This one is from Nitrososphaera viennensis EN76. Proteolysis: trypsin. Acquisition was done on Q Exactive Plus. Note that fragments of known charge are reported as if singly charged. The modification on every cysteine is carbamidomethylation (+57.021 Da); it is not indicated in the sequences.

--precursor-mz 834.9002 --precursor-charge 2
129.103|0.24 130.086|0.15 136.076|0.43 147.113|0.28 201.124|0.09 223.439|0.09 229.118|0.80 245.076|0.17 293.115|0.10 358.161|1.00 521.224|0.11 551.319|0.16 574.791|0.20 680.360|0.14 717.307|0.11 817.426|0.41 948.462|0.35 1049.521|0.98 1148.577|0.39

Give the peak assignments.
129.103 -> y1-H2O, 130.086 -> y1-NH3, 136.076 -> Imm-Y, 147.113 -> y1, 201.124 -> a2, 229.118 -> b2, 245.076 -> DE internal, 293.115 -> EY internal, 358.161 -> b3, 521.224 -> b4, 551.319 -> y5, 574.791 -> y10²⁺, 680.360 -> y6, 817.426 -> y7, 948.462 -> y8, 1148.577 -> y10

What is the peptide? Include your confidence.
LDEYVTMHEAFSVK (high, 99%)

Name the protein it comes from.
Uncharacterized protein (NVIE_027300, A0A060HVE3), residues 66 to 79.

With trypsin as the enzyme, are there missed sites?
There are none.

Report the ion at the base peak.
The identity of the m/z 358.161 peak is b3: the first 3 residues (LDE), charge 1+.

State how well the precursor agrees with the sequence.
Calc. m/z 834.9005, error -0.4 ppm.